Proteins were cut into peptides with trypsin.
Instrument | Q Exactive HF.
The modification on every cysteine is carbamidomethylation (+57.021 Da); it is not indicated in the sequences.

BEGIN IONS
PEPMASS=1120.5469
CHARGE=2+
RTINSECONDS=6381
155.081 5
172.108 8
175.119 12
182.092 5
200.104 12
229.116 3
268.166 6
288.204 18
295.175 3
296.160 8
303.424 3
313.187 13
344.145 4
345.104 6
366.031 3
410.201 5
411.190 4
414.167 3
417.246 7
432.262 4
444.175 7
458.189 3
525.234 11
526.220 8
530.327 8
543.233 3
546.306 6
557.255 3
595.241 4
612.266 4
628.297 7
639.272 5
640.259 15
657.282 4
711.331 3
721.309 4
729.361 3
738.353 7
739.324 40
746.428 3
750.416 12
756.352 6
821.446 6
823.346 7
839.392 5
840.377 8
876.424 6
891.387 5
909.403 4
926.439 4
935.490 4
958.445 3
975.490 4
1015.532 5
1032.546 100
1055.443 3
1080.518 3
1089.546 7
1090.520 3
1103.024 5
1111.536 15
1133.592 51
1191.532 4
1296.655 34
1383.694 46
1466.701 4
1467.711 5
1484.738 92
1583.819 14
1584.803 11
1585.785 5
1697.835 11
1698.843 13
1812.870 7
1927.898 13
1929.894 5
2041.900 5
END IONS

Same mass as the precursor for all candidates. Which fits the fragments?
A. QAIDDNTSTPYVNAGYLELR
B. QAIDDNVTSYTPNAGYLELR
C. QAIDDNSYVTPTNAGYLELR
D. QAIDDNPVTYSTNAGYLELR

B, that is, QAIDDNVTSYTPNAGYLELR. The matched b and y ions number 15 for A, 21 for B, 16 for C and 15 for D.

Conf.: 99%
Labelled peaks: a2 172.108 | y1 175.119 | b2-H2O 182.092 | b2 200.104 | int(ID) 229.116 | y2 288.204 | b3-H2O 295.175 | b3-NH3 296.160 | b3 313.187 | int(IDD) 344.145 | int(DDN) 345.104 | b4-H2O 410.201 | b4-NH3 411.190 | y3 417.246 | int(DDNV) 444.175 | int(IDDN) 458.189 | b5-H2O 525.234 | b5-NH3 526.220 | y4 530.327 | b5 543.233 | b6-H2O 639.272 | b6-NH3 640.259 | b6 657.282 | b7-H2O 738.353 | b7-NH3 739.324 | y6 750.416 | b7 756.352 | y7 821.446 | b8-H2O 839.392 | b8-NH3 840.377 | y8 935.490 | y9-NH3 1015.532 | y9 1032.546 | parent-H2O^2 1111.536 | y10 1133.592 | b11-NH3 1191.532 | y11 1296.655 | y12 1383.694 | y13-H2O 1466.701 | y13-NH3 1467.711 | y13 1484.738 | y14 1583.819 | y15 1697.835 | y15 iso1 1698.843 | y16 1812.870 | y17 1927.898